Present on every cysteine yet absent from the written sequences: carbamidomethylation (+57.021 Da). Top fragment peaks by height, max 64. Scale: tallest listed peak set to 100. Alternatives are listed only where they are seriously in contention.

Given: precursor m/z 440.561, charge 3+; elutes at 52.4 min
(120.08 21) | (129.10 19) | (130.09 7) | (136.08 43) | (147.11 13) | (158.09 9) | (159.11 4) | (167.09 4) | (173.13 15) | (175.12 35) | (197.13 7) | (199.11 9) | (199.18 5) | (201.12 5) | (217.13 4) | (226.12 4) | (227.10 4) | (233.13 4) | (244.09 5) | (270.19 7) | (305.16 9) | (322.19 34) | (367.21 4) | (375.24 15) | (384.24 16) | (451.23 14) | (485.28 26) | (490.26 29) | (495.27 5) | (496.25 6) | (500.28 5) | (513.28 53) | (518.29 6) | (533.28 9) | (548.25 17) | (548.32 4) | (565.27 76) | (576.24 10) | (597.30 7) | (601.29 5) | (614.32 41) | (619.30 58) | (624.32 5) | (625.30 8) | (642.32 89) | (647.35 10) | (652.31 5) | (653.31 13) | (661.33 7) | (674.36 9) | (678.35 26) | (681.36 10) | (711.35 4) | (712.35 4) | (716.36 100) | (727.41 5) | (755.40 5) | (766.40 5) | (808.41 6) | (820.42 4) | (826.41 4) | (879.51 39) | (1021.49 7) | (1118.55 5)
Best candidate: RLNEEINEFR (99%)
Elemental formula: C56H90N18O19; Calculated monoisotopic mass: 1318.6630 Da; Bonds covered: 8 of 9; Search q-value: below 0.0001; Stretches of unproven order: R1-L2
Ions assigned:
(120.08 21) <imm F> | (129.10 19) <none> | (130.09 7) <none> | (136.08 43) <none> | (147.11 13) <none> | (158.09 9) <y1-NH3> | (159.11 4) <none> | (167.09 4) <none> | (173.13 15) <none> | (175.12 35) <y1> | (197.13 7) <none> | (199.11 9) <none> | (199.18 5) <none> | (201.12 5) <none> | (217.13 4) <none> | (226.12 4) <y3++> | (227.10 4) <none> | (233.13 4) <none> | (244.09 5) <int NE> | (270.19 7) <b2> | (305.16 9) <y2-NH3> | (322.19 34) <y2> | (367.21 4) <b3-NH3> | (375.24 15) <none> | (384.24 16) <b3> | (451.23 14) <y3> | (485.28 26) <a4> | (490.26 29) <none> | (495.27 5) <b4-H2O> | (496.25 6) <b4-NH3> | (500.28 5) <none> | (513.28 53) <b4> | (518.29 6) <none> | (533.28 9) <none> | (548.25 17) <y4-NH3> | (548.32 4) <none> | (565.27 76) <y4> | (576.24 10) <none> | (597.30 7) <none> | (601.29 5) <none> | (614.32 41) <a5> | (619.30 58) <none> | (624.32 5) <none> | (625.30 8) <b5-NH3> | (642.32 89) <b5> | (647.35 10) <none> | (652.31 5) <none> | (653.31 13) <none> | (661.33 7) <y5-NH3> | (674.36 9) <none> | (678.35 26) <y5> | (681.36 10) <none> | (711.35 4) <none> | (712.35 4) <none> | (716.36 100) <none> | (727.41 5) <a6> | (755.40 5) <b6> | (766.40 5) <none> | (808.41 6) <none> | (820.42 4) <none> | (826.41 4) <none> | (879.51 39) <none> | (1021.49 7) <none> | (1118.55 5) <none>

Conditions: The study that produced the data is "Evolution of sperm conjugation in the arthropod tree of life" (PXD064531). Sample details: organism: Cuerna striata; material: spermatostyles (pooled from several males); extract: SDS-PAGE gel slice, in-gel tryptic digest; fraction: gel slice 3. The peptides result from digestion with trypsin. Instrument used: Orbitrap Fusion Lumos.